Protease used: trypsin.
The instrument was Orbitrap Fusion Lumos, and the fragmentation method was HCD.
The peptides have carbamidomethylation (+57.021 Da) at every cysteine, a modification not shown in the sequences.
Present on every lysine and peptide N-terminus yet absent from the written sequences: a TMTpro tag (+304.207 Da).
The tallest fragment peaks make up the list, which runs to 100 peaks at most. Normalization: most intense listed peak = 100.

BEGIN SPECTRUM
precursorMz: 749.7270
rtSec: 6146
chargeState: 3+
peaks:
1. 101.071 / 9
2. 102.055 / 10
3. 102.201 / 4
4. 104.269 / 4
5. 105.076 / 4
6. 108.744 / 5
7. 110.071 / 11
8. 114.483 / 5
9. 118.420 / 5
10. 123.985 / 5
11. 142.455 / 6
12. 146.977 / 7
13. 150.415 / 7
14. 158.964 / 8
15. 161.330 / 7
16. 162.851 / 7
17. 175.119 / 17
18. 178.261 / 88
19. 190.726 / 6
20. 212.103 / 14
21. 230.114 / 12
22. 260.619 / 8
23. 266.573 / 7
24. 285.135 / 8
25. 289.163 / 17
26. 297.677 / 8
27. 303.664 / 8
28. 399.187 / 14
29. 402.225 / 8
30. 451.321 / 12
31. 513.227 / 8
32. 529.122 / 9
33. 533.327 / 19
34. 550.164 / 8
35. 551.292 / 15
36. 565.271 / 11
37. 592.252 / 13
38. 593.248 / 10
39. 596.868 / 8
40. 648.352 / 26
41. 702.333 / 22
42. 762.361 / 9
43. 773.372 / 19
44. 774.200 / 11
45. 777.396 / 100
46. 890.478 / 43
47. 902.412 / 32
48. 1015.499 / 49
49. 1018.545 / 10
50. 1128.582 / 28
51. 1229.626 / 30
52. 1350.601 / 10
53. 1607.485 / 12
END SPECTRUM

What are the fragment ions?
101.071	Imm-Q
102.055	Imm-E
110.071	Imm-H
175.119	y1
212.103	int QT-H2O
230.114	int QT
285.135	int HF
289.163	y2
533.327	b2
565.271	y4
648.352	b3
702.333	y5
773.372	y6
777.396	b4
890.478	b5
902.412	y7
1015.499	y8
1018.545	b6
1128.582	y9
1229.626	y10

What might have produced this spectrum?
1) DLN(+0.98)ELQTLIEAHFENR, probability 0.99

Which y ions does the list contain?
y1, y2, y4, y5, y6, y7, y8, y9 and y10.

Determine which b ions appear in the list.
b2, b3, b4, b5 and b6.

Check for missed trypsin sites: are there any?
No missed sites.